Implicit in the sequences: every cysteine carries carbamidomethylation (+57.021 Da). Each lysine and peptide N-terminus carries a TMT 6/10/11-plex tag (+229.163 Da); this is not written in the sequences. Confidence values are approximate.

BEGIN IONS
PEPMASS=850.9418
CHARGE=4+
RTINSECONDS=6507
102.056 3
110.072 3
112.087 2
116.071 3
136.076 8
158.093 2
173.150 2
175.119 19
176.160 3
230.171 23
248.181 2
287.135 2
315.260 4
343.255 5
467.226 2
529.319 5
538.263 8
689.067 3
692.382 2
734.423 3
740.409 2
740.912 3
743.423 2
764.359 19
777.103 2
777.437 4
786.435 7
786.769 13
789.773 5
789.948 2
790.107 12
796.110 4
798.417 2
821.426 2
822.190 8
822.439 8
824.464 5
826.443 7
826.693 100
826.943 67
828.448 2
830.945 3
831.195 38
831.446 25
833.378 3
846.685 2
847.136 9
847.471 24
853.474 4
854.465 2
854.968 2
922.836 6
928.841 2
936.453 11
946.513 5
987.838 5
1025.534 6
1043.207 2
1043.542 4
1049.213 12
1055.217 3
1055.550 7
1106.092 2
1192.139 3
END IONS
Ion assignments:
y1 175.119
y3 467.226
y4 538.263
y6 764.359
y16+++ 822.439
b1 343.255
b3 529.319
b4 692.382
b5 821.426
b6 936.453
b9++ 740.409
b10++ 789.948
b11++ 854.465
b12+++ 689.067
b13+++ 743.423
b14+++ 786.435
y1-NH3 158.093
y2-NH3 287.135
y7-H3PO4 833.378
y11-H3PO4++ 798.417
a1 315.260
parent-H3PO4++++ 826.443
parent-NH3++++ 846.685
immonium E 102.056
immonium R-NH3 112.087
immonium Y 136.076
whole tag 230.171
b9++ iso1 740.912
b14+++ iso1 786.769
b11++ iso1 854.968
Sequences that fit: {"LGEYEDVSKVEKYEIS[+79.9663]PEAYER": 0.98}
Formula: C141[13C]12H238N30[15N]3O51P
Theoretical neutral mass: 3399.7096 Da
Intensity explained: 31%
Bonds covered: 15 of 21
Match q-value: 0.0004
Source protein: Tubulin-folding cofactor B (Tbcb, Q9D1E6)
Location: 95-116
Protein's organism: Mus musculus
Measured neutral mass: 3399.738 Da

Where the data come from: The sample derives from Mus musculus. The sample: method: TMT labelled, phosphopeptide enrichment, LC-MS/MS. Digestion was done with trypsin. Peptide fragmentation: HCD.